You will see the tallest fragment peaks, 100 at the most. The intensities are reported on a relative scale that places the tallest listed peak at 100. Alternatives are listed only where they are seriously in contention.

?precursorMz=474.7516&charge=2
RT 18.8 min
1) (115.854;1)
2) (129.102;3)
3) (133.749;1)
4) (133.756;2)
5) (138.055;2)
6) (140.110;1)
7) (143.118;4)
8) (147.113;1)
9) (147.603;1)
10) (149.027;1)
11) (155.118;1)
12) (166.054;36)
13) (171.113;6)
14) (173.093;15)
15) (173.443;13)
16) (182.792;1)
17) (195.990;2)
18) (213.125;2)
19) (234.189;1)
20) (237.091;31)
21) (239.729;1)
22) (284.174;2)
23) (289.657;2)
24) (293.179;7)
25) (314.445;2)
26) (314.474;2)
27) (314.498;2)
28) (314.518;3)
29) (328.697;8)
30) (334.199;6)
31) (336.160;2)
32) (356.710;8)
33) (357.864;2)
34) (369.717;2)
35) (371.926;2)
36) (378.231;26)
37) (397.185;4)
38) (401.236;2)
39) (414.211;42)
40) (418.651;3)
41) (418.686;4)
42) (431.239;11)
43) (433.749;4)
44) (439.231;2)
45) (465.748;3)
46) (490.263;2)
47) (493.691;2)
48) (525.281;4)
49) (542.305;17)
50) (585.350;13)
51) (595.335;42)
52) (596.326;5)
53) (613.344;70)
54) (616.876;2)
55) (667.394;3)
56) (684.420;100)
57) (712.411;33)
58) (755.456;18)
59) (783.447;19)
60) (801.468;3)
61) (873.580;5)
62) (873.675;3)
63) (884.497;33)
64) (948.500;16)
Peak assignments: y1 +M[Oxidation] 166.054, y2 +A 237.091, y3 +V 336.160, b4 414.211, b5 +K 542.305, b6 +A 613.344, b7 +V 712.411, b7 2+ 356.710, b8 +A 783.447, y2-CH4SO 173.093, b4-NH3 397.185, b5-NH3 525.281, b6-H2O 595.335, a6 585.350, a7 684.420, a8 755.456, precursor-H2O 2+ 465.748, precursor 948.500, AV-CO internal 143.118, AV internal 171.113
Putative IDs: {"RAADKAVAM[Oxidation]": 0.99}
Modified residues: oxidation on M9
Formula: C38H69N13O13S
Theoretical neutral mass: 947.4859 Da
Cleavages seen: 5 of 8
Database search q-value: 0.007
Source protein: PEX5-related protein (PEX5L, Q8IYB4)
Protein positions: 36-44
Protein's organism: Homo sapiens
Residues whose order the peaks leave open: R1-D4

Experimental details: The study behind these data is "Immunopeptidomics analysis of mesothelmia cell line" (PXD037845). Organism of origin: Homo sapiens. These peptides were analyzed without prior protease digestion. The measurements were made on Orbitrap Fusion.